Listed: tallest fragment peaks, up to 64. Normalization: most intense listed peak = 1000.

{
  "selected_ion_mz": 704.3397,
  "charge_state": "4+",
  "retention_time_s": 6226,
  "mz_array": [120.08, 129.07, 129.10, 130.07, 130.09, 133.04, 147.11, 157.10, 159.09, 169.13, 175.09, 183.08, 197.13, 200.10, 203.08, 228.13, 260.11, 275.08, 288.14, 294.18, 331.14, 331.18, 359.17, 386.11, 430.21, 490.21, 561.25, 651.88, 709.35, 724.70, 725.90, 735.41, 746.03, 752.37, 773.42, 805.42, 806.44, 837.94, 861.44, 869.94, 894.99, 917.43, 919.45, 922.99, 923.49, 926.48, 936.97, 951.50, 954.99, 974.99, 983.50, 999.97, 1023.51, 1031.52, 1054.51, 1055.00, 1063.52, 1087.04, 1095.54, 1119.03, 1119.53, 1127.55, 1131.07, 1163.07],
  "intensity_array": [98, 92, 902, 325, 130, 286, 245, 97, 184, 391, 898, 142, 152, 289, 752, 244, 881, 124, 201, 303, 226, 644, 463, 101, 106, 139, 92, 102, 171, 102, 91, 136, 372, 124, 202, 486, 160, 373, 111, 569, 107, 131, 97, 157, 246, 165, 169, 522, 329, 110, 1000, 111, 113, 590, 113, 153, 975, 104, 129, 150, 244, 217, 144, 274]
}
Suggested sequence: MAGVMAQC[Carbamidomethyl]GGLEC[Carbamidomethyl]M[Oxidation]LNRLAGIRDFK (0.99)
Mods: carbamidomethylation on C8, carbamidomethylation on C13 and oxidation on M14; Chemical formula: C116H196N36O35S5; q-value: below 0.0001; Precursor neutral mass: 2813.330 Da
Fragment assignments: 120.08 [immonium F], 129.07 [int(AG)], 129.10 [y1-H2O+], 130.09 [y1-NH3+], 133.04 [immonium C(cam)], 147.11 [y1+], 157.10 [int(GV)], 175.09 [a2+], 200.10 [int(AQ)], 203.08 [b2+], 228.13 [int(LN)], 260.11 [b3+], 275.08 [int(C[Carbamidomethyl]GG)], 288.14 [int(GVM)], 294.18 [y2+], 331.14 [int(MAQ)], 331.18 [a4+], 359.17 [b4+], 430.21 [int(VMAQ)], 490.21 [b5+], 561.25 [b6+], 651.88 [y11++], 709.35 [y18+++], 735.41 [y6+], 773.42 [y13-CH4SO++], 805.42 [y13++], 806.44 [y7+], 837.94 [y14-CH4SO++], 869.94 [y14++], 922.99 [y16-CH4SO++], 923.49 [y16-CH4SO++ isotope], 926.48 [y15++], 951.50 [y17-CH4SO++], 954.99 [y16++], 974.99 [y17-NH3++], 983.50 [y17++], 1031.52 [y18-CH4SO++], 1054.51 [y18-H2O++], 1055.00 [y18-NH3++], 1063.52 [y18++], 1095.54 [y19-CH4SO++], 1119.03 [y19-NH3++], 1119.53 [y19-NH3++ isotope], 1127.55 [y19++], 1131.07 [y20-CH4SO++], 1163.07 [y20++]

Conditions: The digestion used trypsin. Setup: Orbitrap Exploris 480, HCD.